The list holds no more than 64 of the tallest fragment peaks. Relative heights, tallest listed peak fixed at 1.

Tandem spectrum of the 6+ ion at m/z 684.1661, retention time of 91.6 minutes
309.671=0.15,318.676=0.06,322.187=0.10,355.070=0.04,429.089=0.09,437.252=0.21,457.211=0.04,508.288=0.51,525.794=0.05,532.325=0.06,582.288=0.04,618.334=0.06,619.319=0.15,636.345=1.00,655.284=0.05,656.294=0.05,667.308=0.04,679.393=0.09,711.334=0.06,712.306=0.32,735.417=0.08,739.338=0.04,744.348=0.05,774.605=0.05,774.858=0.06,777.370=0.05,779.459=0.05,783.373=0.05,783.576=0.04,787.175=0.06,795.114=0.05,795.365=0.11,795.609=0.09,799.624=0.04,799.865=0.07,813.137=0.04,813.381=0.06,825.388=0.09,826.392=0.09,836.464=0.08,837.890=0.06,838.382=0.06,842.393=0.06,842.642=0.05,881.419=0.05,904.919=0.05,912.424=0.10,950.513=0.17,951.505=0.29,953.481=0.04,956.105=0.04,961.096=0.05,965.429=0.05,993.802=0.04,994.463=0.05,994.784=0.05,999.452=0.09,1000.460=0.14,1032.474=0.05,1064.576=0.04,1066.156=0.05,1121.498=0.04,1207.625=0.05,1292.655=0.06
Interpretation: GITITHEEIEGADHFFRDDEVHMKPMIDTVQAYVR
Reliability: 0.90
Molecular formula: C180H275N49O57S2
Precursor error: -0.9 ppm
Share of listed intensity explained: 41%
Protein's organism: Paracoccus denitrificans
Measured neutral mass: 4098.953 Da
Ions assigned:
mz,ion
636.345,y5
508.288,y4
951.505,y8
437.252,y3
619.319,y5-NH3
735.417,y6
836.464,y7
1292.655,y11
318.676,y5²⁺
1064.576,y9
457.211,PMID internal
Probably mixed in: HPALLFVDGVSSIGSMDFR (3+, m/z 683.35): y2 322.187, b5 532.325, y5 655.284, b6 679.393, y6 712.306, y7 825.388, y8 912.424, b9 950.513, y9 999.452

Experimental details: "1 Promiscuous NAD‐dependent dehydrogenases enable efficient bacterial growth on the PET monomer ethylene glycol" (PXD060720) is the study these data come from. Origin (species): Paracoccus denitrificans SD1. Recorded for this sample: material: cells. For digestion, trypsin was used. Instrument: Orbitrap Exploris 480 (fragmentation by HCD).